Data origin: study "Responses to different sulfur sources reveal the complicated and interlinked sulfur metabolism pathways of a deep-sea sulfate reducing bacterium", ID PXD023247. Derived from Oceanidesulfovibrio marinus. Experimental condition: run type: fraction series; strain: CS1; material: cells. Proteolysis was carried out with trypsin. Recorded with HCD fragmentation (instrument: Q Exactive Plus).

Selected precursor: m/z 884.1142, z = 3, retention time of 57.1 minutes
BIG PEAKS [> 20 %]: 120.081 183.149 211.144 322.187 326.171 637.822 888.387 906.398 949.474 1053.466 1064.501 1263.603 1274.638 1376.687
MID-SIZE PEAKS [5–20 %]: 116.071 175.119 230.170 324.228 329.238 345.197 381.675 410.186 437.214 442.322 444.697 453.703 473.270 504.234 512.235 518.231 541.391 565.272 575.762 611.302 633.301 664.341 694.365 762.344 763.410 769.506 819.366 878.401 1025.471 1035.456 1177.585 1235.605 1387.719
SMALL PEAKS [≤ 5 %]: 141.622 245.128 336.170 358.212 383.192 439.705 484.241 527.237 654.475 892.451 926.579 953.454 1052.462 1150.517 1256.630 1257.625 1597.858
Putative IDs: {"[TMT6plex]-GWC[Carbamidomethyl]EGSFPILPLDGEVVQDFR": "99%"}
Calculated monoisotopic mass: 2649.3100 Da
Error: +4.1 ppm
Share of listed intensity explained: 87%
Backbone bonds with an ion: 19 of 20
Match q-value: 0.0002
Protein match: Type I-E CRISPR-associated protein Cse1/CasA (casA, A0ABX6NCD6)
Residues: 366-386
Observed mass: 2649.321 Da
Residues whose order the peaks leave open: G1-W2
Marked peaks: immonium F at 120.081; y1 at 175.119; internal PI-CO at 183.149; internal PI at 211.144; intact tag at 230.170; internal FP at 245.128; y2 at 322.187; internal PIL at 324.228; internal PLD at 326.171; internal FPI at 358.212; internal PLDG at 383.192; y3 at 437.214; b2 at 473.270; internal PLDGE at 512.235; y4 at 565.272; internal PLDGEV at 611.302; b3 at 633.301; y11++ at 637.822; y5 at 664.341; y12++ at 694.365; b4 at 762.344; y6 at 763.410; b5 at 819.366; a6 at 878.401; b6-H2O at 888.387; y7 at 892.451; b6 at 906.398; y8 at 949.474; a7 at 1025.471; b7-H2O at 1035.456; b7 at 1053.466; y9 at 1064.501; b8 at 1150.517; y10 at 1177.585; a9 at 1235.605; y11-H2O at 1256.630; y11-H2O M+1 at 1257.625; b9 at 1263.603; y11 at 1274.638; b10 at 1376.687; y12 at 1387.719; y14 at 1597.858